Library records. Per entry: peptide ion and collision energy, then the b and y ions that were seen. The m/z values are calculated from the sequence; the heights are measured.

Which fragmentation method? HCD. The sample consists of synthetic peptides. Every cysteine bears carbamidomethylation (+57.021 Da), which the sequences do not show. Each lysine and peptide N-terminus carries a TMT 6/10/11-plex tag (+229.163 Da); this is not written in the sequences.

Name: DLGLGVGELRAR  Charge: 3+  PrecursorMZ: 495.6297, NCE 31
<peaks>
mz[175.119]=23 = y1
mz[201.632]=1 = y3++
mz[246.156]=8 = y2
mz[258.174]=83 = y4++
mz[322.696]=3 = y5++
mz[345.197]=17 = b1
mz[351.206]=12 = y6++
mz[400.741]=6 = y7++
mz[402.257]=2 = y3
mz[429.251]=10 = y8++
mz[458.281]=6 = b2
mz[485.793]=3 = y9++
mz[514.304]=13 = y10++
mz[515.303]=47 = b3
mz[570.846]=56 = y11++
mz[620.367]=21 = b10++
mz[628.387]=26 = b4
mz[644.384]=4 = y5
mz[655.885]=17 = b11++
mz[685.408]=100 = b5
mz[701.405]=20 = y6
mz[784.477]=14 = b6
mz[800.474]=2 = y7
mz[841.498]=11 = b7
mz[857.495]=5 = y8
mz[970.541]=26 = b8
mz[1083.625]=1 = b9
</peaks>

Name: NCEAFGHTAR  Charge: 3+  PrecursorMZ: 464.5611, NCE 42
<peaks>
mz[175.119]=64 = y1
mz[242.635]=26 = y4++
mz[246.156]=18 = y2
mz[271.146]=11 = y5++
mz[344.213]=63 = b1
mz[344.680]=3 = y6++
mz[347.204]=60 = y3
mz[484.263]=20 = y4
mz[504.244]=84 = b2
mz[541.284]=69 = y5
mz[633.286]=100 = b3
mz[688.353]=30 = y6
mz[704.323]=42 = b4
mz[759.390]=12 = y7
mz[851.392]=7 = b5
mz[908.413]=6 = b6
mz[1048.463]=2 = y9
</peaks>

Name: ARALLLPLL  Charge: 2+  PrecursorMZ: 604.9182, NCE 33
<peaks>
mz[132.102]=3 = y1
mz[245.186]=11 = y2
mz[321.218]=4 = b4++
mz[342.239]=70 = y3
mz[377.760]=15 = b5++
mz[434.303]=69 = b6++
mz[455.323]=5 = y4
mz[457.308]=1 = b2
mz[482.829]=100 = b7++
mz[539.371]=79 = b8++
mz[641.430]=2 = b4
mz[754.514]=8 = b5
mz[867.598]=34 = b6
mz[1077.735]=2 = b8
</peaks>

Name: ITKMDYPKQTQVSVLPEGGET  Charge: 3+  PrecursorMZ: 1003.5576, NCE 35
<peaks>
mz[343.254]=7 = b1
mz[401.284]=6 = b3++
mz[492.194]=6 = y5
mz[524.317]=73 = b5++
mz[589.246]=100 = y6
mz[605.849]=4 = b6++
mz[702.330]=18 = y7
mz[833.004]=12 = b8++
mz[897.034]=19 = b9++
mz[947.557]=13 = b10++
mz[1011.587]=51 = b11++
mz[1047.627]=56 = b5
mz[1061.121]=53 = b12++
mz[1104.637]=85 = b13++
mz[1154.171]=65 = b14++
mz[1210.691]=62 = b6
</peaks>

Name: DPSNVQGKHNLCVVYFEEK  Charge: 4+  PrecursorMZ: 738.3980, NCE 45
<peaks>
mz[345.197]=100 = b1
mz[376.276]=59 = y1
mz[442.250]=6 = b2
mz[474.602]=17 = b9+++
mz[505.318]=35 = y2
mz[512.616]=35 = b10+++
mz[529.282]=18 = b3
mz[550.311]=14 = b11+++
mz[603.654]=2 = b12+++
mz[634.361]=33 = y3
mz[642.869]=31 = b8++
mz[643.325]=74 = b4
mz[711.399]=6 = b9++
mz[742.393]=16 = b5
mz[768.420]=9 = b10++
mz[781.429]=18 = y4
mz[870.452]=6 = b6
mz[927.473]=3 = b7
mz[944.493]=15 = y5
mz[1043.561]=4 = y6
</peaks>

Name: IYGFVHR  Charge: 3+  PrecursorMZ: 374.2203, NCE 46
<peaks>
mz[156.593]=12 = y2++
mz[175.119]=92 = y1
mz[312.178]=39 = y2
mz[343.254]=100 = b1
mz[411.246]=17 = y3
mz[506.318]=32 = b2
mz[558.315]=2 = y4
mz[563.339]=17 = b3
mz[615.336]=2 = y5
</peaks>

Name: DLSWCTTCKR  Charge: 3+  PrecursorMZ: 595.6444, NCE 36
<peaks>
mz[175.119]=100 = y1
mz[266.692]=7 = y2++
mz[345.197]=64 = b1
mz[346.707]=6 = y3++
mz[397.231]=6 = y4++
mz[447.755]=9 = y5++
mz[458.281]=27 = b2
mz[527.770]=11 = y6++
mz[545.313]=78 = b3
mz[620.810]=11 = y7++
mz[664.326]=28 = y8++
mz[692.407]=11 = y3
mz[720.868]=98 = y9++
mz[731.393]=50 = b4
mz[891.423]=21 = b5
mz[894.503]=12 = y5
mz[992.471]=9 = b6
mz[1240.613]=8 = y7
mz[1327.645]=7 = y8
</peaks>

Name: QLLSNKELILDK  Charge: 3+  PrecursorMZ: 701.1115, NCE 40
<peaks>
mz[358.229]=69 = b1
mz[359.239]=7 = y4++
mz[376.276]=100 = y1
mz[471.313]=44 = b2
mz[491.303]=24 = y2
mz[571.869]=10 = b6++
mz[584.397]=28 = b3
mz[604.387]=42 = y3
mz[636.390]=50 = b7++
mz[658.931]=4 = y7++
mz[671.429]=13 = b4
mz[692.932]=41 = b8++
mz[715.953]=4 = y8++
mz[717.471]=23 = y4
mz[749.474]=20 = b9++
mz[759.469]=14 = y9++
mz[785.472]=12 = b5
mz[806.016]=6 = b10++
mz[816.011]=11 = y10++
mz[830.555]=17 = y5
mz[863.529]=23 = b11++
mz[872.553]=22 = y11++
mz[959.597]=12 = y6
mz[1271.772]=5 = b7
mz[1316.855]=2 = y7
mz[1384.856]=2 = b8
</peaks>

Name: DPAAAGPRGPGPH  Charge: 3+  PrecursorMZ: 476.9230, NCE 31
<peaks>
mz[156.077]=11 = y1
mz[253.130]=4 = y2
mz[345.197]=10 = b1
mz[359.193]=2 = y7++
mz[387.704]=4 = y8++
mz[407.204]=2 = y4
mz[423.222]=3 = y9++
mz[442.250]=2 = b2
mz[458.741]=2 = y10++
mz[464.225]=1 = y5
mz[483.272]=4 = b8++
mz[511.783]=3 = b9++
mz[513.287]=7 = b3
mz[542.786]=9 = y12++
mz[560.309]=2 = b10++
mz[584.324]=10 = b4
mz[588.820]=100 = b11++
mz[637.346]=20 = b12++
mz[655.361]=2 = b5
mz[712.383]=2 = b6
mz[717.379]=3 = y7
mz[774.401]=4 = y8
mz[845.438]=3 = y9
</peaks>

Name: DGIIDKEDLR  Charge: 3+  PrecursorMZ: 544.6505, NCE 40
<peaks>
mz[175.119]=21 = y1
mz[288.203]=100 = y2
mz[345.197]=9 = b1
mz[402.219]=8 = b2
mz[403.230]=4 = y3
mz[445.269]=7 = y5++
mz[515.303]=14 = b3
mz[550.839]=4 = b6++
mz[615.361]=5 = b7++
mz[615.866]=3 = y8++
mz[628.387]=4 = b4
mz[644.377]=6 = y9++
mz[672.874]=46 = b8++
mz[729.416]=3 = b9++
mz[743.414]=11 = b5
</peaks>